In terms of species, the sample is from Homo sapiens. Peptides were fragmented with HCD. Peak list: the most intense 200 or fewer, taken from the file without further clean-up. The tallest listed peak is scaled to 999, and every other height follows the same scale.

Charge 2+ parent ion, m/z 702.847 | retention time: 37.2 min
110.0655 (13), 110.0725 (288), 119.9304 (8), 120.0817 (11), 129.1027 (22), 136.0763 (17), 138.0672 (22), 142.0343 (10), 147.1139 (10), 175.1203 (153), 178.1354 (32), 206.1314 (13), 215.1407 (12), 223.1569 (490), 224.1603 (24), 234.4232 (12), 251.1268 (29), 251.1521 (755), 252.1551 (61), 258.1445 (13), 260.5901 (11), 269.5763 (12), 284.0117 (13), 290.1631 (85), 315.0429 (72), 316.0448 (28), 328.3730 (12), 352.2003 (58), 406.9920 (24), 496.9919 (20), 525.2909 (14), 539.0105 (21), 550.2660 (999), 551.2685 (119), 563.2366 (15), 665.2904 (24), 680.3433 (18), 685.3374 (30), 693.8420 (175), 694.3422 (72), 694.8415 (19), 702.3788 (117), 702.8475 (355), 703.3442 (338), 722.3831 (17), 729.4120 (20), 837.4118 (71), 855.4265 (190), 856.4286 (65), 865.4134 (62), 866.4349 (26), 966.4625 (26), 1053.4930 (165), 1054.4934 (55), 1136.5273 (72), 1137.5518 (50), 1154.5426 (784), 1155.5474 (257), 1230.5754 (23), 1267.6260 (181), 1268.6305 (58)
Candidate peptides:
- HLTSTSLDPYDR, 0.99
Monoisotopic mass: 1403.6681 Da | Intensity explained: 88% | Protein's organism: Homo sapiens
Identified fragments:
mz,ion
175.12,y1
550.27,y4
665.29,y5
865.41,y7
966.46,y8
1053.49,y9
1154.54,y10
1267.63,y11
251.15,b2
352.20,b3
855.43,b8
1230.58,b11
1136.53,y10-H2O
722.38,b7-H2O
837.41,b8-H2O
223.16,a2
693.84,prec-H2O 2+
702.85,prec 2+
215.14,internal-LT
110.07,imm(H)
136.08,imm(Y)
224.16,a2 isotope
252.16,b2 isotope
551.27,y4 isotope
694.34,prec-H2O 2+ isotope
694.84,prec-H2O 2+ 2nd isotope
703.34,prec 2+ isotope
856.43,b8 isotope
1054.49,y9 isotope
1155.55,y10 isotope
1268.63,y11 isotope